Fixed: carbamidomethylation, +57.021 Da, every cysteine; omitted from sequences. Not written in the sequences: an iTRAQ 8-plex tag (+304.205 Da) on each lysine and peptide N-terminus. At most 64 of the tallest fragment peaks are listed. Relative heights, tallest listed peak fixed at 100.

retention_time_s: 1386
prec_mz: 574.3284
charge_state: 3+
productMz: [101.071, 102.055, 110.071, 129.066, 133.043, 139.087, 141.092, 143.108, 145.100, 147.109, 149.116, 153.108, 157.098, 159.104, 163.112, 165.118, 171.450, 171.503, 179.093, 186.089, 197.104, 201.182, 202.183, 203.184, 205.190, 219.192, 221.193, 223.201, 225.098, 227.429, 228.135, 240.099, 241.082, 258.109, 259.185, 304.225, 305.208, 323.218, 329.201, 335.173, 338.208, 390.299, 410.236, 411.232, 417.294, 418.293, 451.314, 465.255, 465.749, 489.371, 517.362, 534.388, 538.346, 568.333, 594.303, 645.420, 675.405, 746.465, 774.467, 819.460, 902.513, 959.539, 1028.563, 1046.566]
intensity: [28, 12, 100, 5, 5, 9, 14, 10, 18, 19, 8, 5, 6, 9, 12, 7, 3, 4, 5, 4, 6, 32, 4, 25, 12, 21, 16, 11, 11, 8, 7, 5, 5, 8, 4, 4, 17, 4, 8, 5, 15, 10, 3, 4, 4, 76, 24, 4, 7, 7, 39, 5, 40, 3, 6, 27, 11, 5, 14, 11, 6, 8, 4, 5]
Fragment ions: 451.314 y1 +K, 538.346 y2 +S, 675.405 y3 +H, 338.208 y3²⁺, 819.460 y5 +GS, 410.236 y5²⁺, 418.293 b1 +L, 517.362 b2 +V, 645.420 b3 +Q, 774.467 b4 +E, 902.513 b5 +Q, 959.539 b6 +G, 1046.566 b7 +S, 329.201 y3-H2O²⁺, 465.255 y6-H2O²⁺, 465.749 y6-NH3²⁺, 594.303 y8-NH3²⁺, 1028.563 b7-H2O, 390.299 a1, 489.371 a2, 746.465 a4, 568.333 p-H2O³⁺, 197.104 internal SH-CO, 225.098 internal SH, 228.135 internal VQ, 240.099 internal QE-H2O, 258.109 internal QE, 101.071 Q immonium, 102.055 E immonium, 110.071 H immonium, 305.208 whole tag
Rank 1: LVQEQGSHSK (very strong, 99%)
Elemental formula: C60[13C]14H125N21[15N]2O23 | Intensity explained: 63% | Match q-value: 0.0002 | Precursor neutral mass: 1719.963 Da | Stretches of unproven order: none

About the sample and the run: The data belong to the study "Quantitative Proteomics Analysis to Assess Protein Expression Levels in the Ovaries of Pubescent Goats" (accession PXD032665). The sample comes from Capra hircus. The protease here was trypsin. MS instrument: Q Exactive HF.